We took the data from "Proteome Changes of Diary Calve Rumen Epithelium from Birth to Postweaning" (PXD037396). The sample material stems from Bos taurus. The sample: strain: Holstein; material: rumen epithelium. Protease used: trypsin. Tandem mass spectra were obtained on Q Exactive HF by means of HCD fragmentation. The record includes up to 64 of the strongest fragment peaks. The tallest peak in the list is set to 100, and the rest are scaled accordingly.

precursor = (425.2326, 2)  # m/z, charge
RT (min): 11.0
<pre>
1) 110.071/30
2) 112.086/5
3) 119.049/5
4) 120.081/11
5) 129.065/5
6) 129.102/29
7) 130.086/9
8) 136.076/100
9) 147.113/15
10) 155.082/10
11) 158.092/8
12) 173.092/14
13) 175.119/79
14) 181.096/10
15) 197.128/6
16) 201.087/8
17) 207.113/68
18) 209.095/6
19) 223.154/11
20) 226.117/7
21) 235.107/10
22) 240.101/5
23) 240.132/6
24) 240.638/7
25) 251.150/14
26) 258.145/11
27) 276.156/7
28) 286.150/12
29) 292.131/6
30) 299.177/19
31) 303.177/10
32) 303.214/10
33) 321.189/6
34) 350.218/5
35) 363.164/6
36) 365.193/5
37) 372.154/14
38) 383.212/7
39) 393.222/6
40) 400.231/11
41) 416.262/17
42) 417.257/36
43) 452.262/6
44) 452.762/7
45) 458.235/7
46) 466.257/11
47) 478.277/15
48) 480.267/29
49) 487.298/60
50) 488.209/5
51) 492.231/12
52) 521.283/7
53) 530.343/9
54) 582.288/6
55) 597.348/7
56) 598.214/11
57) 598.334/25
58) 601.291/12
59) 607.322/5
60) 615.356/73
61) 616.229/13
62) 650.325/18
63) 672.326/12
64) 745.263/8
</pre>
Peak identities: 175.119 y1; 303.177 y2; 416.262 y3; 487.298 y4; 615.356 y5; 235.107 b2; 363.164 b3; 158.092 y1-NH3; 286.150 y2-NH3; 598.334 y5-NH3; 207.113 a2; 292.131 int(YQ); 112.086 imm. R-NH3; 136.076 imm. Y
Suggested sequence: AYQAIQR
Confidence: very strong
Modifications: none
Molecular formula: C37H60N12O11
Theoretical neutral mass: 848.4505 Da
From protein: Fatty acid synthase (FASN, Q71SP7)
Protein's organism: Bos taurus
Stretches of unproven order: A1-Y2